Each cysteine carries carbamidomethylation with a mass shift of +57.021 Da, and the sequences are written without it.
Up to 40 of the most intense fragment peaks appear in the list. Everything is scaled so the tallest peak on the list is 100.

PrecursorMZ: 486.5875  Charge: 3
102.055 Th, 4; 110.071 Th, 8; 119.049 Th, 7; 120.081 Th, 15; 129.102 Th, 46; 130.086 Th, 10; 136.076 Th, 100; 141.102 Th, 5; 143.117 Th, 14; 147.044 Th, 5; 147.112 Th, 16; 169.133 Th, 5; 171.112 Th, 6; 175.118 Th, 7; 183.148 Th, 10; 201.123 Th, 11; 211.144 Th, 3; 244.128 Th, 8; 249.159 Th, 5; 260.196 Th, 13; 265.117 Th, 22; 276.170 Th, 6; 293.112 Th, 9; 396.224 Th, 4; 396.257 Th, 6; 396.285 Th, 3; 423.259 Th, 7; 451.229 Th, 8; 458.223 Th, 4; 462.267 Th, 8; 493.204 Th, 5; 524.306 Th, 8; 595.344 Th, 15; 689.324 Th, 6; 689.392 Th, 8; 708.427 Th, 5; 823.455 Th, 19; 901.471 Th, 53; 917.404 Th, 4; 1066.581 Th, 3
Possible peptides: {"YEVDKDIATYIK": 0.99}
PTMs: none
Formula: C67H104N14O22
Mass error: -2.9 ppm
Explained intensity: 58%
Precursor neutral mass: 1456.741 Da
Order not shown by the fragments: Y1-E2, D4-K5
Ions assigned:
102.055 Th, 4 = Imm-E; 110.071 Th, 8 = none; 119.049 Th, 7 = none; 120.081 Th, 15 = none; 129.102 Th, 46 = y1-18; 130.086 Th, 10 = y1-17; 136.076 Th, 100 = Imm-Y; 141.102 Th, 5 = none; 143.117 Th, 14 = none; 147.044 Th, 5 = none; 147.112 Th, 16 = y1; 169.133 Th, 5 = none; 171.112 Th, 6 = none; 175.118 Th, 7 = none; 183.148 Th, 10 = none; 201.123 Th, 11 = none; 211.144 Th, 3 = none; 244.128 Th, 8 = int DK; 249.159 Th, 5 = none; 260.196 Th, 13 = y2; 265.117 Th, 22 = a2; 276.170 Th, 6 = none; 293.112 Th, 9 = b2; 396.224 Th, 4 = none; 396.257 Th, 6 = none; 396.285 Th, 3 = none; 423.259 Th, 7 = y3; 451.229 Th, 8 = none; 458.223 Th, 4 = int VDKD; 462.267 Th, 8 = none; 493.204 Th, 5 = none; 524.306 Th, 8 = y4; 595.344 Th, 15 = y5; 689.324 Th, 6 = none; 689.392 Th, 8 = none; 708.427 Th, 5 = y6; 823.455 Th, 19 = y7; 901.471 Th, 53 = none; 917.404 Th, 4 = none; 1066.581 Th, 3 = y9

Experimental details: Species of origin: Schistosoma mansoni. Digestion: trypsin. What were the spectra measured on? Q Exactive HF.